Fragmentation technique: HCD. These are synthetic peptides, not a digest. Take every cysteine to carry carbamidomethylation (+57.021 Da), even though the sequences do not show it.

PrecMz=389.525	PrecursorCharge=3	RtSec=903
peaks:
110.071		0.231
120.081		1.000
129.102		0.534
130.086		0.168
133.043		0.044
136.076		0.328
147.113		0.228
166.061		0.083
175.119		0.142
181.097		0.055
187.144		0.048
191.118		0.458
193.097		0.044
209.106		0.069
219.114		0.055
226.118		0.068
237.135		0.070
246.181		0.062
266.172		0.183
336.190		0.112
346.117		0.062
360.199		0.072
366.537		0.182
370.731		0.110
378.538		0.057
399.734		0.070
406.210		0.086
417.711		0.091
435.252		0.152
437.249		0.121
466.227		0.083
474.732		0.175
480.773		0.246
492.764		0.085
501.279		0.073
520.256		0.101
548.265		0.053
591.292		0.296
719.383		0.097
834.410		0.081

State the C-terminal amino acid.
K = lysine.

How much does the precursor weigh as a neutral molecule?
Neutral mass: 1165.553 Da; formula: (m/z − 1.00728) × 3.

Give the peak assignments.
120.081 is immonium F, 129.102 is y1-H2O, 191.118 is a2, 591.292 is y5, 147.113 is y1, 474.732 is y8++, 130.086 is y1-NH3, 520.256 is y4, 719.383 is y6, 417.711 is y7++, 406.210 is y3, 466.227 is y8-NH3++, 834.410 is y7, 360.199 is y6++, 246.181 is y2, 346.117 is internal ANC, 219.114 is b2, 548.265 is y9++, 133.043 is immonium C(cam)

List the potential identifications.
AFNDKANCVK
How sure: 0.99